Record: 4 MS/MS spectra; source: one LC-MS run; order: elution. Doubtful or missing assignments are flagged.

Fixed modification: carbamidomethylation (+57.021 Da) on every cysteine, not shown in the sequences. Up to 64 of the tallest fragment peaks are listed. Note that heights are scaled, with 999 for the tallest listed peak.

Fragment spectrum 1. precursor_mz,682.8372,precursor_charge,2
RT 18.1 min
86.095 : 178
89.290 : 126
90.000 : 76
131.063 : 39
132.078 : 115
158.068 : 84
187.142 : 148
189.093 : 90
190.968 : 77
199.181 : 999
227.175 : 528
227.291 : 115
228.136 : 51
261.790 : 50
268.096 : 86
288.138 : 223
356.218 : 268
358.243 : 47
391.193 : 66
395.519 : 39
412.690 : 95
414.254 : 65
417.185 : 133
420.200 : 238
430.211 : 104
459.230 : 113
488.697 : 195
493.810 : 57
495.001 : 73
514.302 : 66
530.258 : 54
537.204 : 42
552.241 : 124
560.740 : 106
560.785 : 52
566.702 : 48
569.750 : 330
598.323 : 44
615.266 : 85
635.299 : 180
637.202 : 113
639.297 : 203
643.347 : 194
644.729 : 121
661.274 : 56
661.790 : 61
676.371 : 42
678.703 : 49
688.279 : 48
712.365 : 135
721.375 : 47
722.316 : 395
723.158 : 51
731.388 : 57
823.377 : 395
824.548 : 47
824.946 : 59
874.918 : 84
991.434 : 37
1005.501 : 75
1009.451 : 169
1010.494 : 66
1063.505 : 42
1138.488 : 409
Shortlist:
1) LIEWTSSQNMR - 0.99
Bonds covered: 6 of 10; Residues whose order the peaks leave open: S7-Q8, N9-R11
What each peak is: {"199.181": "a2", "227.175": "b2", "1138.488": "y9", "823.377": "y7", "722.316": "y6", "569.750": "y9++", "356.218": "b3", "420.200": "y3", "643.347": "b5", "635.299": "y5", "86.095": "imm. L/I", "1009.451": "y8", "712.365": "b6-H2O", "560.740": "y9-H2O++", "530.258": "int(IEWT)", "991.434": "y8-H2O"}

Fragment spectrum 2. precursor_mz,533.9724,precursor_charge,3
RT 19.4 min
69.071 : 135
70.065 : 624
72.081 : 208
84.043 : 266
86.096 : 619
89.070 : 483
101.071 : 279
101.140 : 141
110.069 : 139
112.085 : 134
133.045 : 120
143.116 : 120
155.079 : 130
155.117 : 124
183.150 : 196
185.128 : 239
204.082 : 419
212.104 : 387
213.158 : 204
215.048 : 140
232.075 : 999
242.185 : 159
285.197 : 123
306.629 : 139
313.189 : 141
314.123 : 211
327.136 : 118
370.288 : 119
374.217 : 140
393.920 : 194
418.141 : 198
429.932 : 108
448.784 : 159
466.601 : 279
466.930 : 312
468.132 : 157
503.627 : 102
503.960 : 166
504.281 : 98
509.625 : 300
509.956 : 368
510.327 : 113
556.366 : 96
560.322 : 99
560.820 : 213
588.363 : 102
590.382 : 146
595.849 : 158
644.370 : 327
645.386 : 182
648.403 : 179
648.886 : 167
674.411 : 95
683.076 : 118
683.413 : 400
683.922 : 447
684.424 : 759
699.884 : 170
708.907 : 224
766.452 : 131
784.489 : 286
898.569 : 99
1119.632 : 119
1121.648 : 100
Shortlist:
1) LAQPAPYSAIKEAIK - 0.90
Bonds covered: 5 of 14; Residues whose order the peaks leave open: L1-A2, P6-I10, K11-K15
What each peak is: {"684.424": "y6-NH3", "70.065": "imm. P", "86.096": "imm. L/I", "644.370": "y12++", "101.071": "imm. Q", "84.043": "imm. E-H2O", "185.128": "b2", "699.884": "y13-NH3++", "242.185": "y2-H2O", "595.849": "y11++", "313.189": "b3", "285.197": "a3", "1119.632": "y10", "588.363": "y5", "560.322": "y10++"}

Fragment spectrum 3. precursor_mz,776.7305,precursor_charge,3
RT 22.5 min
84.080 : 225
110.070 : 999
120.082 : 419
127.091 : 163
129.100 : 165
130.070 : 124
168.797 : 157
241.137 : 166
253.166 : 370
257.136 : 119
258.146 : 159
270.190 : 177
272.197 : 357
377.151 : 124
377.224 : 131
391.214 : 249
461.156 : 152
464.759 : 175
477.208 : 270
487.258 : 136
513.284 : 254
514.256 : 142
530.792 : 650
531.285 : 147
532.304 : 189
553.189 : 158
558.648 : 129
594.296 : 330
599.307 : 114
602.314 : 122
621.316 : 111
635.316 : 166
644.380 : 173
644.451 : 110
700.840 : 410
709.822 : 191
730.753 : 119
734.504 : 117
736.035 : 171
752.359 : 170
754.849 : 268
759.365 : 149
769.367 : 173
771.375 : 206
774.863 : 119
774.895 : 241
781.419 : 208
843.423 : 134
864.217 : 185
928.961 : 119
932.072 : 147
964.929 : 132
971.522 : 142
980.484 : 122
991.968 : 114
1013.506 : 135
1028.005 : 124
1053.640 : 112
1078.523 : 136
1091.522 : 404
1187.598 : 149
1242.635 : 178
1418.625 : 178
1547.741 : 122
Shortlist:
1) IRPHIFFDDQMFHIQGAQK - 0.90
Bonds covered: 9 of 18; Residues whose order the peaks leave open: I1-R2, P3-D9, Q15-G16, A17-Q18
What each peak is: {"110.070": "imm. H", "120.082": "imm. F", "700.840": "b11++", "1091.522": "b18++", "253.166": "b2-NH3", "594.296": "y10++", "391.214": "y7++", "84.080": "imm. K-NH3", "781.419": "y7", "270.190": "b2", "464.759": "y8++", "644.380": "y6", "635.316": "b10++", "129.100": "y1-H2O", "258.146": "y2-NH3", "1187.598": "y10", "531.285": "y5", "514.256": "y5-NH3", "1547.741": "b12", "991.968": "b16++"}

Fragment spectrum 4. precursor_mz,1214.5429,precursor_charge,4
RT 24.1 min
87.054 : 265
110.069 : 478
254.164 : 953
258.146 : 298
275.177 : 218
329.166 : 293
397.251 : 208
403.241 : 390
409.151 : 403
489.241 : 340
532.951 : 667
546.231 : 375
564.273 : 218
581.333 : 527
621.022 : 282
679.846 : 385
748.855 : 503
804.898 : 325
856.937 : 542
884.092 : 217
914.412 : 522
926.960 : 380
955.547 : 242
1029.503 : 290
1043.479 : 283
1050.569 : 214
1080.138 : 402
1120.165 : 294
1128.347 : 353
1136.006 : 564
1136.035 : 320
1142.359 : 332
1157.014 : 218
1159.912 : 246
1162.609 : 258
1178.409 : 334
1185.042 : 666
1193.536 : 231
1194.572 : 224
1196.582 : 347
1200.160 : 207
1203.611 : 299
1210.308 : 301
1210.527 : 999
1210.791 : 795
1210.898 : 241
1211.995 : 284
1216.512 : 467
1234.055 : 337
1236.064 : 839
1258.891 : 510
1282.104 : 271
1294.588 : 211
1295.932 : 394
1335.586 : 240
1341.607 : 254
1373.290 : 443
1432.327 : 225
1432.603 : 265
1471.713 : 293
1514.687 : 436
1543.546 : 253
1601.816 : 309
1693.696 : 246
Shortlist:
1) RPPNCDIYKDVLHCTNTWNPVCATDDITYHNICTFCQQK - 0.60
What each peak is: {"254.164": "b2", "1236.064": "y20++", "914.412": "y14++", "110.069": "imm. H", "1514.687": "b25++", "546.231": "y4-NH3", "804.898": "b13++", "1136.035": "b18++", "1210.308": "precursor-NH3++++", "258.146": "y2-NH3", "1471.713": "b12", "1282.104": "b21-H2O++", "1341.607": "b11-NH3", "1335.586": "y10", "564.273": "b9-NH3++"}

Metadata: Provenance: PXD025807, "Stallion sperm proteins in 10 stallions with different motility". Sample origin: Equus caballus. Sample details: material: spermatozoa; method: reversed-phase UHPLC, positive ESI, Q-TOF, auto MS/MS, label-free. Digestion of the proteins employed trypsin. Fragmentation used: CID.